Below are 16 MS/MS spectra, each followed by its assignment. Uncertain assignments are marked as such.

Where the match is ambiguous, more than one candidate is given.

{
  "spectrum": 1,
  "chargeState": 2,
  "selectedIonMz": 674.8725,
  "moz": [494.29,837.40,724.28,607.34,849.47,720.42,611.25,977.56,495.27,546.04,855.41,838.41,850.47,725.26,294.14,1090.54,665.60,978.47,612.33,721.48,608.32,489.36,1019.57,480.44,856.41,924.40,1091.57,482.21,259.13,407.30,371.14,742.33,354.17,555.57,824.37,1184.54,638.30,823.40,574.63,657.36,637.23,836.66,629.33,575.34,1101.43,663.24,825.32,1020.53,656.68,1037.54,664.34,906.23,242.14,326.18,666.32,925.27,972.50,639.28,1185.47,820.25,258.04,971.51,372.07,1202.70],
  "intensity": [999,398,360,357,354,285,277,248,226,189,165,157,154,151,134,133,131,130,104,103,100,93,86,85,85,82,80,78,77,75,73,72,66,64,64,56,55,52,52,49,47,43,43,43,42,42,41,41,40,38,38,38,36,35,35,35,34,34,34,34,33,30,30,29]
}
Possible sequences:
#1 EEIQELISIFK - 0.99
Molecular formula: C62H101N13O20 | Precursor neutral mass: 1347.730 Da
Fragment assignments: {"494.29": "y4", "837.40": "b7-H2O", "724.28": "b6-H2O", "607.34": "y5", "849.47": "y7", "720.42": "y6", "611.25": "b5-H2O", "977.56": "y8", "495.27": "y4 isotope", "546.04": "y9 2+", "855.41": "b7", "850.47": "y7 isotope", "294.14": "y2", "1090.54": "y9", "665.60": "p-H2O 2+", "978.47": "y8 isotope", "612.33": "b5-H2O isotope", "721.48": "y6 isotope", "608.32": "y5 isotope", "489.36": "y8 2+", "480.44": "y8-H2O 2+", "856.41": "b7 isotope", "924.40": "b8-H2O", "1091.57": "y9 isotope", "482.21": "b4-H2O", "259.13": "b2", "407.30": "y3", "742.33": "b6", "354.17": "b3-H2O", "1184.54": "b10-H2O", "629.33": "b5", "1037.54": "b9-H2O", "925.27": "b8-H2O isotope"}

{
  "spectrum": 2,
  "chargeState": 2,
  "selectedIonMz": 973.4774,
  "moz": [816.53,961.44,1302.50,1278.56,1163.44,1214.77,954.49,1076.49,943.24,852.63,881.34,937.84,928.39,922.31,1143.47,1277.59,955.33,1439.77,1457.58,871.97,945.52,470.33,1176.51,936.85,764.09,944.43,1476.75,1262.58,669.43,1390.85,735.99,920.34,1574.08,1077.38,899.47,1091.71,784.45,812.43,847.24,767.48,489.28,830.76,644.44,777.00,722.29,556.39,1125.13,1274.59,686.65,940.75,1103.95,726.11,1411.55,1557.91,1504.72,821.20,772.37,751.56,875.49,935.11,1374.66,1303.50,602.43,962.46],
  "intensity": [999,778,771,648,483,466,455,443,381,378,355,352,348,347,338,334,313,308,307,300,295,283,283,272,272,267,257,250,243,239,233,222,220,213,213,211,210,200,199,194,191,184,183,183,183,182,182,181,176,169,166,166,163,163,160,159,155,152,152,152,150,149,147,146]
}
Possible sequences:
#1 EEIALLNSDPFDIDAQR - 0.90
Molecular formula: C84H132N22O31 | Precursor neutral mass: 1944.940 Da
Fragment assignments: {"961.44": "y8", "1163.44": "y10", "1076.49": "y9", "1277.59": "y11", "1457.58": "b13", "669.43": "b6", "1077.38": "y9 isotope", "489.28": "y4", "556.39": "b5", "602.43": "y5", "962.46": "y8 isotope"}

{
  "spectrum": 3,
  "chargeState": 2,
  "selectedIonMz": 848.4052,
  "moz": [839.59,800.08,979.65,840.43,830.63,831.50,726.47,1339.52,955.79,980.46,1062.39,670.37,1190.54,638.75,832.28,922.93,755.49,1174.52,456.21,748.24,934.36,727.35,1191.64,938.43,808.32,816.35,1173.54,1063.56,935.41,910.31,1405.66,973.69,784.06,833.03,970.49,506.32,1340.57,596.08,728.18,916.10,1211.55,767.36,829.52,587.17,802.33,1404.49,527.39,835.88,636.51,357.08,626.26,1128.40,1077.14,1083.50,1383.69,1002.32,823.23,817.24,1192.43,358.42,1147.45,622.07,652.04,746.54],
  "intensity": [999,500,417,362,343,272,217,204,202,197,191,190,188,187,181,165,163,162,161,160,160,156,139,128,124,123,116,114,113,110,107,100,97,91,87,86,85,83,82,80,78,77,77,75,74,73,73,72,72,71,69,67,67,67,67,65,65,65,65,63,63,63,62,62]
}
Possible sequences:
#1 QYTIQQGENEMVQK - 0.99
Molecular formula: C71H114N20O26S | Precursor neutral mass: 1694.796 Da
Fragment assignments: {"839.59": "p-H2O 2+", "1062.39": "y9 or b9", "1190.54": "y10", "1174.52": "b10-NH3", "748.24": "y6", "934.36": "y8", "1191.64": "y10 isotope", "1173.54": "b10-H2O or y10-NH3", "935.41": "y8 isotope", "506.32": "b4", "802.33": "b7-NH3", "1404.49": "b12-NH3", "357.08": "y3-NH3"}

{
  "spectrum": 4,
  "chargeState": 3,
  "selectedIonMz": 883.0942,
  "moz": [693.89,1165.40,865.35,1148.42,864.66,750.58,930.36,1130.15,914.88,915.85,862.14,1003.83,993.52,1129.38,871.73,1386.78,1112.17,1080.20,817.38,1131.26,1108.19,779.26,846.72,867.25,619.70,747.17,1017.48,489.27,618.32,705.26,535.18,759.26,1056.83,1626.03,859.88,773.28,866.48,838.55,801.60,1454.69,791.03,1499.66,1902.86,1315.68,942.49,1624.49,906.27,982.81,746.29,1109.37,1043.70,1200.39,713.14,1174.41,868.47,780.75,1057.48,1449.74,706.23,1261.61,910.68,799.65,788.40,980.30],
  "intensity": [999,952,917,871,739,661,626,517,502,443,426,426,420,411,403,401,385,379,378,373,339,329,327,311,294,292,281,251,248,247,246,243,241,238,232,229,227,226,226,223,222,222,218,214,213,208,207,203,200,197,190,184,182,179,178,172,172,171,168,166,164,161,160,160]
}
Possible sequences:
#1 VNASYGLDPNVANAIMEAAQEVADGK - 0.90
Molecular formula: C112H179N31O41S | Precursor neutral mass: 2646.261 Da
Fragment assignments: {"693.89": "b14 2+", "1165.40": "b23 2+", "1148.42": "y11", "750.58": "b15 2+", "914.88": "y18 2+", "1129.38": "b22 2+", "1386.78": "b14", "1080.20": "b21 2+", "817.38": "y8", "1017.48": "y10", "489.27": "y5", "618.32": "y6", "705.26": "b7", "535.18": "b5", "759.26": "y15 2+", "1056.83": "y21 2+", "1499.66": "b15", "1315.68": "b13", "942.49": "b19-H2O 2+", "746.29": "y7", "1261.61": "y12"}

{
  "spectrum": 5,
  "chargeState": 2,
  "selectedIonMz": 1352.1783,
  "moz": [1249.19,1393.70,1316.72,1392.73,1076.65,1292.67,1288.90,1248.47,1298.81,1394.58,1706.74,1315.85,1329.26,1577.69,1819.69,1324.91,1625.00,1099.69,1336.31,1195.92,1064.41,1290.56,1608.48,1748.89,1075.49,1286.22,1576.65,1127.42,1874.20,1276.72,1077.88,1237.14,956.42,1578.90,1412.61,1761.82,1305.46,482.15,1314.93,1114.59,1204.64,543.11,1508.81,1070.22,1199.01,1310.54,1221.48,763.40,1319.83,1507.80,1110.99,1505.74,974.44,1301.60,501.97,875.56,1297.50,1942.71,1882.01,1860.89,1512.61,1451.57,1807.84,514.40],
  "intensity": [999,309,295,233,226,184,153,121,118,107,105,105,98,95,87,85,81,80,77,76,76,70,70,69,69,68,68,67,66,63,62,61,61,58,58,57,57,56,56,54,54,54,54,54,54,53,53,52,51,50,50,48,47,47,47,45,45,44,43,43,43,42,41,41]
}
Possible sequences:
#1 SETELPVELEAITSEEALDSALASAK - 0.90
Molecular formula: C115H191N27O47 | Precursor neutral mass: 2702.342 Da
Fragment assignments: {"1392.73": "y14", "1099.69": "a10", "1075.49": "y11", "1127.42": "b10", "1412.61": "b13", "1204.64": "y12", "1505.74": "y15", "974.44": "y19 2+", "875.56": "y9"}

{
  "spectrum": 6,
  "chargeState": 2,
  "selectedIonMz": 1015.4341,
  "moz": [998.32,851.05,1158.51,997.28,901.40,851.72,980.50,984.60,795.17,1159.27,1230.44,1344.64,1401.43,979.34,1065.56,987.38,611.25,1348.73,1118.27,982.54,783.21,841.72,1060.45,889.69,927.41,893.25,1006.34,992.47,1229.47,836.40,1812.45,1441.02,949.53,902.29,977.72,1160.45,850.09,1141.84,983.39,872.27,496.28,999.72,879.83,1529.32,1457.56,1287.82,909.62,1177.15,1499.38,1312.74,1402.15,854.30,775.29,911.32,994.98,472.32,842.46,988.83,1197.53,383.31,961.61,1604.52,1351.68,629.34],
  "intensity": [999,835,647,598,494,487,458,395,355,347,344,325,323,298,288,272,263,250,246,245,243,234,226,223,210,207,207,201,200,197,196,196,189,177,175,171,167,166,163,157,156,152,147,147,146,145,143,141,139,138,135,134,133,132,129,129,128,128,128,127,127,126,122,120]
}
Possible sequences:
#1 LDTPSDGDAPFMM[Oxidation]EGMTAK - 0.65
#2 LDTPSDGDAPFMMEGM[Oxidation]TAK - 0.15
#3 LDTPSDGDAPFM[Oxidation]MEGMTAK - 0.10
These differ only in where the modification sits.
Precursor neutral mass: 2028.854 Da
Fragment assignments (top candidate): {"851.05": "y16 2+", "1158.51": "y10", "901.40": "y17 2+", "1344.64": "y12", "1401.43": "y13", "611.25": "b6-H2O", "783.21": "y7 or b8-H2O", "1006.34": "p-H2O 2+", "1229.47": "y11 or b12-H2O", "872.27": "b9", "496.28": "b5-H2O", "854.30": "b9-H2O", "629.34": "b6"}

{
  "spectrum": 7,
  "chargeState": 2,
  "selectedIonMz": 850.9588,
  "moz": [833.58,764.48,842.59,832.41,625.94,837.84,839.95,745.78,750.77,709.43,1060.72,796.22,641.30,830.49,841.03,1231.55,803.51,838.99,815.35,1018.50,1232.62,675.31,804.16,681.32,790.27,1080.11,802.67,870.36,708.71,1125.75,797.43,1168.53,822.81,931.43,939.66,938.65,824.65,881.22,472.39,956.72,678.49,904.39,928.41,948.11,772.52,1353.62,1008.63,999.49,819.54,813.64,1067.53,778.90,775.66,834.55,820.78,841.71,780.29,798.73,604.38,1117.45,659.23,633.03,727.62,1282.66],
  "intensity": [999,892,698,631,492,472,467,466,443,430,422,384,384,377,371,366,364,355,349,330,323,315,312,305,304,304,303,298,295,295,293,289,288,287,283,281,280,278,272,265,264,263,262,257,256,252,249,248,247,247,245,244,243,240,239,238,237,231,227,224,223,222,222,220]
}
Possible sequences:
#1 DQIIDVLTQAALADSK - 0.90
Molecular formula: C73H125N19O27 | Precursor neutral mass: 1699.903 Da
Fragment assignments: {"1231.55": "y12", "803.51": "y8", "1232.62": "y12 isotope", "675.31": "y7", "1168.53": "b11", "904.39": "y9", "1008.63": "b9-H2O", "999.49": "y10-H2O", "841.71": "p-H2O 2+", "780.29": "b7-NH3", "604.38": "y6"}

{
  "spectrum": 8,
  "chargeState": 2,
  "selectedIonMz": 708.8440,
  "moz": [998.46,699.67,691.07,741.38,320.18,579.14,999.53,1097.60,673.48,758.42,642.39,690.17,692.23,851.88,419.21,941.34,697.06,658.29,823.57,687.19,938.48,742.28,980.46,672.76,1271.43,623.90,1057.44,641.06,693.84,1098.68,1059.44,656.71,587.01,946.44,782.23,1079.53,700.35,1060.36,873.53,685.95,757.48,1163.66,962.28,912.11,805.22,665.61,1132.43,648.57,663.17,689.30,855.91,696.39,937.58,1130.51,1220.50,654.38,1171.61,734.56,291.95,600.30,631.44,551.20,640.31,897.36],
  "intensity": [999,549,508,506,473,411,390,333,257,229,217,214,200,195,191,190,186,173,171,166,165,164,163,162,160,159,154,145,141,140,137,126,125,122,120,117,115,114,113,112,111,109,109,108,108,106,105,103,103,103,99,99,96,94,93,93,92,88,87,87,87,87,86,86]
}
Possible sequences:
#1 DGFVGSLFNDAFK - 0.99
Molecular formula: C66H93N15O20 | Precursor neutral mass: 1415.673 Da
Fragment assignments: {"998.46": "y9", "699.67": "p-H2O 2+", "741.38": "y6", "320.18": "b3", "999.53": "y9 isotope", "1097.60": "y10", "419.21": "b4", "658.29": "b7-H2O", "742.28": "y6 isotope", "980.46": "y9-H2O", "1098.68": "y10 isotope", "1079.53": "y10-H2O", "937.58": "b9"}

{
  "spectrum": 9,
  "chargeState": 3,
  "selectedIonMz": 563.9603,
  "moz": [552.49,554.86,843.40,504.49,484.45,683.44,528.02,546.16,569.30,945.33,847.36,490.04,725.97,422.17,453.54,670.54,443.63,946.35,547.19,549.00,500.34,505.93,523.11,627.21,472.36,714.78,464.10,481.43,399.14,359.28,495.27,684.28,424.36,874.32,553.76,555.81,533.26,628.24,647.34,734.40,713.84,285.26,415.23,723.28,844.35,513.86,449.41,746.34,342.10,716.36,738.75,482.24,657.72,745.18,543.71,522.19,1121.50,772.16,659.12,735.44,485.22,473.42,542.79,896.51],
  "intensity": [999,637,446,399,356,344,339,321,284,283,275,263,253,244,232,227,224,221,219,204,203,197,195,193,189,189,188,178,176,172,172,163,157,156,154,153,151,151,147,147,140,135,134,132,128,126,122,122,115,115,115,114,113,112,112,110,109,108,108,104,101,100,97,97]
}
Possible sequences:
#1 M[Oxidation]KELESLC[Carbamidomethyl]NPIIAR - 0.50
#2 M[Oxidation]KELESIC[Carbamidomethyl]NPIIAR - 0.50
Leucine and isoleucine cannot be told apart here.
Precursor neutral mass: 1688.859 Da
Fragment assignments (top candidate): {"552.49": "b9-H2O 2+", "843.40": "y7", "504.49": "b8 2+", "683.44": "y6", "569.30": "y5", "847.36": "b7", "422.17": "y7 2+", "472.36": "y4", "359.28": "y3", "684.28": "y6 isotope", "424.36": "b7 2+", "647.34": "b5", "713.84": "b12-H2O 2+", "285.26": "y5 2+", "723.28": "b12 2+", "844.35": "y7 isotope", "522.19": "y9 2+", "1121.50": "b9", "772.16": "y13 2+"}

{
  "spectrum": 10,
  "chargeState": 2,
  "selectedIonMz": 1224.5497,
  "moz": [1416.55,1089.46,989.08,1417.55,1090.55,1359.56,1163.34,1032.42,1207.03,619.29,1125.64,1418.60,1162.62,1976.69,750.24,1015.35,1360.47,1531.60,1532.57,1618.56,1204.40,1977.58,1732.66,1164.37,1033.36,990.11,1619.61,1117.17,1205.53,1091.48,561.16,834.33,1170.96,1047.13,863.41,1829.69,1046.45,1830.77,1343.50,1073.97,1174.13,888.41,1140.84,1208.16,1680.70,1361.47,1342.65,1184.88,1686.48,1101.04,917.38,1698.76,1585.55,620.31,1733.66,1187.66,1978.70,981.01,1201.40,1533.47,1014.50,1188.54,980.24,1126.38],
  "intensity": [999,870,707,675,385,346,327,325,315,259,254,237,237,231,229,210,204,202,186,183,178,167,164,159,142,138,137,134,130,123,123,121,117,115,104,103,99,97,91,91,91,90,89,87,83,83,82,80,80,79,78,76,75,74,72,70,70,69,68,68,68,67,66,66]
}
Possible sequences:
#1 VVSADPFNSDPDDPELMSEEVR - 0.99
Molecular formula: C103H158N26O41S | Precursor neutral mass: 2447.085 Da
Fragment assignments: {"1416.55": "y12", "1089.46": "y9", "989.08": "y17 2+", "1417.55": "y12 isotope", "1090.55": "y9 isotope", "1359.56": "b13", "1032.42": "b10", "619.29": "y5", "1125.64": "y20 2+", "1976.69": "y17", "750.24": "y6", "1015.35": "b10-NH3", "1360.47": "b13 isotope", "1531.60": "y13", "1532.57": "y13 isotope", "1618.56": "y14", "1204.40": "y10", "1977.58": "y17 isotope", "1732.66": "y15", "1033.36": "b10 isotope", "1619.61": "y14 isotope", "1205.53": "y10 isotope", "863.41": "y7", "1829.69": "b17", "1046.45": "y18 2+", "1830.77": "b17 isotope", "1680.70": "b16-H2O", "917.38": "b9", "1698.76": "b16", "1585.55": "b15", "620.31": "y5 isotope", "1733.66": "y15 isotope", "1014.50": "b10-H2O"}

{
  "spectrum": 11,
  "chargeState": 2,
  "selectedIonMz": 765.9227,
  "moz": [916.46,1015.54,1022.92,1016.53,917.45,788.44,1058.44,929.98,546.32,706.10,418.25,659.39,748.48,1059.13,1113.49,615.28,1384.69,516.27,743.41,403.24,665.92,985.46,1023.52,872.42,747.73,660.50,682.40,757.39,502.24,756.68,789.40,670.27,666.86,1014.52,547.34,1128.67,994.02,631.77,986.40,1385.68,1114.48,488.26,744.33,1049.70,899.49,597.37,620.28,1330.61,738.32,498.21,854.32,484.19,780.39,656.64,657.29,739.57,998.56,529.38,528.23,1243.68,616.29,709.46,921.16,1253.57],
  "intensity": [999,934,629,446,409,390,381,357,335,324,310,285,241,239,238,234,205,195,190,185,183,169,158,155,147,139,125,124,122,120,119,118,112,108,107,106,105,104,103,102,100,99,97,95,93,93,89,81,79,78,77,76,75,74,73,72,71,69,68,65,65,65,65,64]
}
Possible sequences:
#1 ISSDIVQEIQSAIK - 0.99
Molecular formula: C66H115N17O24 | Precursor neutral mass: 1529.831 Da
Fragment assignments: {"916.46": "y8", "1015.54": "y9", "1016.53": "y9 isotope", "917.45": "y8 isotope", "788.44": "y7", "546.32": "y5", "418.25": "y4", "659.39": "y6", "1113.49": "b10", "615.28": "b6", "1384.69": "b13", "516.27": "b5", "743.41": "b7", "403.24": "b4", "665.92": "y12 2+", "985.46": "b9", "872.42": "b8", "660.50": "y6 isotope", "789.40": "y7 isotope", "547.34": "y5 isotope", "1128.67": "y10", "986.40": "b9 isotope", "1385.68": "b13 isotope", "1114.48": "b10 isotope", "488.26": "a5", "744.33": "b7 isotope", "899.49": "y8-NH3", "597.37": "b6-H2O", "1330.61": "y12", "498.21": "b5-H2O", "854.32": "b8-H2O", "998.56": "y9-NH3", "529.38": "y5-NH3", "528.23": "y5-H2O", "616.29": "b6 isotope", "709.46": "y13 2+", "1253.57": "b12-H2O"}

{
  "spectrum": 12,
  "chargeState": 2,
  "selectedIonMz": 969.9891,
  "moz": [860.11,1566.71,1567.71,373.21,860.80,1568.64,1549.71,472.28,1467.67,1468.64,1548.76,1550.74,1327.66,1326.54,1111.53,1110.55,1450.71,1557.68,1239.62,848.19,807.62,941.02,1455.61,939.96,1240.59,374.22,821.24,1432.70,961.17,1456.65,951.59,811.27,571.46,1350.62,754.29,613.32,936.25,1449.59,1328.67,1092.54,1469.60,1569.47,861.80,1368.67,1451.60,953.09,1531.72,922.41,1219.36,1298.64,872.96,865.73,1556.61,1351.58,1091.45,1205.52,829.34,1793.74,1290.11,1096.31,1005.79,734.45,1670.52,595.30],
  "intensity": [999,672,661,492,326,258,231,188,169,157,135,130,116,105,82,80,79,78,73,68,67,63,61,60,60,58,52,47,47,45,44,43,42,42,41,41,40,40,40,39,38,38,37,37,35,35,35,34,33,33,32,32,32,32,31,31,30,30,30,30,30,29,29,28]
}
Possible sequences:
#1 LGVLTESEFDNYVVPEK - 0.99
Molecular formula: C88H135N19O30 | Precursor neutral mass: 1937.964 Da
Fragment assignments: {"1566.71": "b14", "1567.71": "b14 isotope", "373.21": "y3", "1549.71": "b14-NH3", "472.28": "y4", "1467.67": "b13", "1468.64": "b13 isotope", "1548.76": "b14-H2O", "1550.74": "b14-NH3 isotope", "1326.54": "y11", "1110.55": "y9", "1450.71": "b13-NH3", "1239.62": "y10", "1455.61": "y12", "1240.59": "y10 isotope", "374.22": "y3 isotope", "1456.65": "y12 isotope", "571.46": "y5", "1350.62": "b12-H2O", "613.32": "b6", "1449.59": "b13-H2O", "1092.54": "y9-H2O", "1368.67": "b12", "1451.60": "b13-NH3 isotope", "1556.61": "y13", "1091.45": "b10", "1205.52": "b11", "829.34": "b8", "734.45": "y6", "595.30": "b6-H2O"}

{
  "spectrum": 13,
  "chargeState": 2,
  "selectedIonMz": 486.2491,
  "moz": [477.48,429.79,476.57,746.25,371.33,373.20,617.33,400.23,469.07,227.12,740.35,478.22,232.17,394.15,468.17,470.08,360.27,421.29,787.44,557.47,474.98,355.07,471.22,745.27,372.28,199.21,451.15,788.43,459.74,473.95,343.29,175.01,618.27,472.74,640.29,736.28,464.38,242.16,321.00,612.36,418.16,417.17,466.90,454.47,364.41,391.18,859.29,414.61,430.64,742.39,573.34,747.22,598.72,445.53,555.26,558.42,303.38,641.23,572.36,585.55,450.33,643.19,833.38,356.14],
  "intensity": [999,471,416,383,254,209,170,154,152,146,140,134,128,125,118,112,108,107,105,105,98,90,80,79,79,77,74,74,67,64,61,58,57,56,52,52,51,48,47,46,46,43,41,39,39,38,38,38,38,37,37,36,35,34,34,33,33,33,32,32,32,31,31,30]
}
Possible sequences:
#1 [Acetyl]-ALQEQQGR - 0.99
Molecular formula: C39H66N14O15 | Precursor neutral mass: 970.484 Da
Fragment assignments: {"477.48": "p-H2O 2+", "429.79": "y7 2+", "373.20": "y6 2+", "617.33": "y5", "227.12": "b2", "740.35": "b6", "478.22": "p-NH3 2+", "232.17": "y2", "360.27": "y3", "355.07": "b3", "745.27": "y6", "199.21": "a2", "618.27": "y5 isotope", "612.36": "b5", "356.14": "b3 isotope"}

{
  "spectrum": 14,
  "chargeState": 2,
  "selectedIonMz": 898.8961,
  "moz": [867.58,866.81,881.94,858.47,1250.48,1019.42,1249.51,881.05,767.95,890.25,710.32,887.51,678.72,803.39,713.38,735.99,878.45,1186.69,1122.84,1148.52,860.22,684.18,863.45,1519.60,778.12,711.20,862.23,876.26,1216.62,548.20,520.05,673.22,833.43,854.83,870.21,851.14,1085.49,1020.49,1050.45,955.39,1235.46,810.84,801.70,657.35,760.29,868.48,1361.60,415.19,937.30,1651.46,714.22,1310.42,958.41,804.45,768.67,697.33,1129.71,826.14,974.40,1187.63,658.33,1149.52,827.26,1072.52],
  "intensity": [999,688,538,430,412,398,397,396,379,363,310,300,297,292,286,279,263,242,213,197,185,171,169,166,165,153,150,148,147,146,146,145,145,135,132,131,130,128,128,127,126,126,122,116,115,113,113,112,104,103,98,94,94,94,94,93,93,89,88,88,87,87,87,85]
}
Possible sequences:
#1 FDDGLTESQM[Oxidation]LEHMK - 0.98
Molecular formula: C75H117N19O28S2 | Precursor neutral mass: 1795.778 Da
Fragment assignments: {"1019.42": "y8", "1249.51": "y10", "767.95": "y13 2+", "890.25": "p-H2O 2+", "710.32": "y12 2+", "1148.52": "y9", "1519.60": "b13", "548.20": "b5", "1020.49": "y8 isotope", "1235.46": "b11-H2O", "657.35": "y5", "760.29": "b7-H2O", "415.19": "y3", "1149.52": "y9 isotope"}

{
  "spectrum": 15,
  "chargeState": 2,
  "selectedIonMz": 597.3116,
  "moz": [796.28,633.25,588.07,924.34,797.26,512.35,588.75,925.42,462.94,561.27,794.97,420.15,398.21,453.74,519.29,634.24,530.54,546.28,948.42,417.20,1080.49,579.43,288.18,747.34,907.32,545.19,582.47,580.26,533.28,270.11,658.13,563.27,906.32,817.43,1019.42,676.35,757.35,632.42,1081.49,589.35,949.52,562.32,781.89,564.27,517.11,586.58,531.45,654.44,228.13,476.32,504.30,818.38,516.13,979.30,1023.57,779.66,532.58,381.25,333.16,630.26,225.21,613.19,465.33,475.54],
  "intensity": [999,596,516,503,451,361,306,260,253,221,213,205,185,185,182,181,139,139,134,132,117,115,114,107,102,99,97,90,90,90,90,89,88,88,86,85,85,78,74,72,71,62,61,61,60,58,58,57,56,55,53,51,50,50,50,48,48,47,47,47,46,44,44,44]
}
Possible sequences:
#1 LGVQYSEELR - 0.99
Molecular formula: C52H84N14O18 | Precursor neutral mass: 1192.609 Da
Fragment assignments: {"796.28": "y6", "633.25": "y5", "588.07": "p-H2O 2+", "924.34": "y7", "797.26": "y6 isotope", "512.35": "y8 2+", "925.42": "y7 isotope", "462.94": "y7 2+", "561.27": "b5", "398.21": "b4", "634.24": "y5 isotope", "546.28": "y4", "417.20": "y3", "1080.49": "y9", "288.18": "y2", "533.28": "a5", "270.11": "b3", "906.32": "b8", "1019.42": "b9", "1081.49": "y9 isotope", "562.32": "b5 isotope", "1023.57": "y8", "381.25": "b4-NH3", "630.26": "b6-H2O"}

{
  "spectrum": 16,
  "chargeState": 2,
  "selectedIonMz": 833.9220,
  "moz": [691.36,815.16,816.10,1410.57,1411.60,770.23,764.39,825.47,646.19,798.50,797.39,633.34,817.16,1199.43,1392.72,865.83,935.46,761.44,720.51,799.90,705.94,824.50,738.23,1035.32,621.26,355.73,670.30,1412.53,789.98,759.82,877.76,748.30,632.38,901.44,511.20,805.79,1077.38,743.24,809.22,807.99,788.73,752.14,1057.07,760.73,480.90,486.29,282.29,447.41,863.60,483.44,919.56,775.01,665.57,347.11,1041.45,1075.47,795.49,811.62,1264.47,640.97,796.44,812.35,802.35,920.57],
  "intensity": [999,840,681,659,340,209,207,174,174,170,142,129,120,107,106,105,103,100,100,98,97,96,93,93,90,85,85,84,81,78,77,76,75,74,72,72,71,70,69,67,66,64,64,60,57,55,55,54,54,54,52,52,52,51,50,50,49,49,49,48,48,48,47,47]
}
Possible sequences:
#1 KKPDYTADDMILEK - 0.99
Molecular formula: C73H119N17O25S | Precursor neutral mass: 1665.829 Da
Fragment assignments: {"1410.57": "y12", "1411.60": "y12 isotope", "770.23": "y13 2+", "633.34": "y5", "1392.72": "y12-H2O", "705.94": "y12 2+", "1035.32": "y9", "748.30": "y6", "632.38": "b5", "901.44": "b8-H2O", "919.56": "b8"}

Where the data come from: Organism: Ceratopteris richardii. Protein cleavage by trypsin. Measurements were performed with Orbitrap Fusion as the instrument. Fragments were measured at unit resolution, so match them within 0.5 m/z.